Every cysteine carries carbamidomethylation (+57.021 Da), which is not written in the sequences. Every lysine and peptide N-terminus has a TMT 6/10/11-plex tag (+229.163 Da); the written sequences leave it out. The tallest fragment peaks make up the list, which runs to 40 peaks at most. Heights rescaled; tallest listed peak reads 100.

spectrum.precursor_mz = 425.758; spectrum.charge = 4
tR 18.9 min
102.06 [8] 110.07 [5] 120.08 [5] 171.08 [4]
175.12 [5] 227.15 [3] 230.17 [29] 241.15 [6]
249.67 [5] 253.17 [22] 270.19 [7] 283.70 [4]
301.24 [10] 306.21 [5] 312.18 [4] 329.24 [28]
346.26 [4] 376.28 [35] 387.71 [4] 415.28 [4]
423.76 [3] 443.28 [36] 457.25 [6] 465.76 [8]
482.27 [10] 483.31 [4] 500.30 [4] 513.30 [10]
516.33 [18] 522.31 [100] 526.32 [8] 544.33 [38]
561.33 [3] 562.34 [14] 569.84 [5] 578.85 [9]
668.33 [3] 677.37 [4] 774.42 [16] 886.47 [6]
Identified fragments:
- 376.28: y1
- 253.17: y2++
- 562.34: y3
- 677.37: y4
- 774.42: y5
- 387.71: y5++
- 465.76: y6++
- 522.31: y7++
- 578.85: y8++
- 329.24: b1
- 443.28: b2
- 544.33: b3
- 569.84: b8++
- 457.25: y6-NH3++
- 513.30: y7-H2O++
- 526.32: b3-H2O
- 561.33: b8-NH3++
- 301.24: a1
- 415.28: a2
- 516.33: a3
- 270.19: IR internal
- 482.27: IRPD internal
- 102.06: imm. E
- 230.17: tag ion
Sequence: VNTLIRPDGEK
Assignment confidence: confident
Calculated monoisotopic mass: 1699.0034 Da; Bonds covered: 10 of 10; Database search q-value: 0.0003; Observed mass: 1699.003 Da; Order taken from the database: none

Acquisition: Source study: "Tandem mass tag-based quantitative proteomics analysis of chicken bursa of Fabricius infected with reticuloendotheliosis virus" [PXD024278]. Sample origin: Gallus gallus. Conditions of this sample: strain: specific-pathogen-free chicken; material: bursa of Fabricius; fraction: 5. Proteolysis was carried out with trypsin. Fragmentation was carried out by HCD, with Q Exactive Plus as the instrument.